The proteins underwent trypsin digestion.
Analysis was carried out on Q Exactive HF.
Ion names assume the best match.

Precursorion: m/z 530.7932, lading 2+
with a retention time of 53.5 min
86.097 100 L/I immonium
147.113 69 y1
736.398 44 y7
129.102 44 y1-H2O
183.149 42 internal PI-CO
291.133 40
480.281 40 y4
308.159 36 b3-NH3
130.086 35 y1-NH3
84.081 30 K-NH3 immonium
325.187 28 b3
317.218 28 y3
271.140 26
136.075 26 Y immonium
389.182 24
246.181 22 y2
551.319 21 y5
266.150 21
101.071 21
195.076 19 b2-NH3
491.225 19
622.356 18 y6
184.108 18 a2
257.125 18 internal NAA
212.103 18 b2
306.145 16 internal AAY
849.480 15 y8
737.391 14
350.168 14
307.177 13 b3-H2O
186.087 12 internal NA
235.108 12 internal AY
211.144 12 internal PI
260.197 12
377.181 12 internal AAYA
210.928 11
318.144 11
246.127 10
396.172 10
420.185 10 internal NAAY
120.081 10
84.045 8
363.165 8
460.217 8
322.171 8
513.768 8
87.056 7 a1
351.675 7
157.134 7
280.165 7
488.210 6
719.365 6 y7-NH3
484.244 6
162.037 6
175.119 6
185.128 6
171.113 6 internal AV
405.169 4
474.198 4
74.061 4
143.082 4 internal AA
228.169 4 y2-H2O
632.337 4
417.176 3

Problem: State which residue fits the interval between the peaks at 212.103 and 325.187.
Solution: Observed 113.084, residue mass 113.084, matched to leucine or isoleucine (L/I).

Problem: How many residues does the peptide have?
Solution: Length: 10 residues.

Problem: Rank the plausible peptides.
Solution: NPINAAYAVK [99%]

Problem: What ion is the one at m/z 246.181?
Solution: Peak m/z 246.181 -> y2: the last 2 residues (VK), charge 1+.

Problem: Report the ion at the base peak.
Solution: The m/z 86.097 peak is L/I immonium, meaning the immonium ion of leucine or isoleucine.